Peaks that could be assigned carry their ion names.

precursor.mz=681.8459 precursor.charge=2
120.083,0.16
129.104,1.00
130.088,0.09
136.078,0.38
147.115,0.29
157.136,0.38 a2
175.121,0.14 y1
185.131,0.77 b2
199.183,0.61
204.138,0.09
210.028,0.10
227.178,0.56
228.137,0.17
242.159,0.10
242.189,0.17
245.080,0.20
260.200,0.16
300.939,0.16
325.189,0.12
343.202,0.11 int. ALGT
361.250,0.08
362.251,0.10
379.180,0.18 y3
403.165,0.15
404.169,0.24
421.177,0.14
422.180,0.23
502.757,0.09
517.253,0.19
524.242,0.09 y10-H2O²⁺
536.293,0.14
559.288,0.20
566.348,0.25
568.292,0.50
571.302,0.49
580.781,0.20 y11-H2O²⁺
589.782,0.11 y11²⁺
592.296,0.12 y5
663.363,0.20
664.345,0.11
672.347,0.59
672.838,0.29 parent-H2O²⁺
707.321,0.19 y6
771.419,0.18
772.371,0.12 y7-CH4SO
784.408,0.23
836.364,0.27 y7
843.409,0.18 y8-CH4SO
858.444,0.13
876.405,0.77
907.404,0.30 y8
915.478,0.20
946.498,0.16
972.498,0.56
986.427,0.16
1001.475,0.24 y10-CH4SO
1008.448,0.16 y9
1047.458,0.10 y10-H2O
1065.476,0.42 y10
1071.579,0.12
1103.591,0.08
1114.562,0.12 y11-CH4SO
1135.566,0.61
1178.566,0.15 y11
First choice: IALGTAEDNVGM[Oxidation]R 0.99
PTMs: oxidation on M12; Explained intensity: 29%; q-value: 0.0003; Taxon: Leuconostoc gelidum; Stretches of unproven order: I1-A2, N9-V10, G11-M12
Another precursor seems to contribute: ILYGGSVTPNNAR/2 at m/z 681.37, with 227.178 [b2] | 571.302 [y5] | 672.347 [y6] | 771.419 [y7] | 915.478 [y9] | 972.498 [y10] | 1135.566 [y11]

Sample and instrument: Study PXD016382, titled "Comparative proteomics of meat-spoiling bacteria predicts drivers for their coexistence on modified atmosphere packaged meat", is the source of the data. The proteins underwent trypsin digestion. Fragmentation: HCD; instrument: Q Exactive HF-X.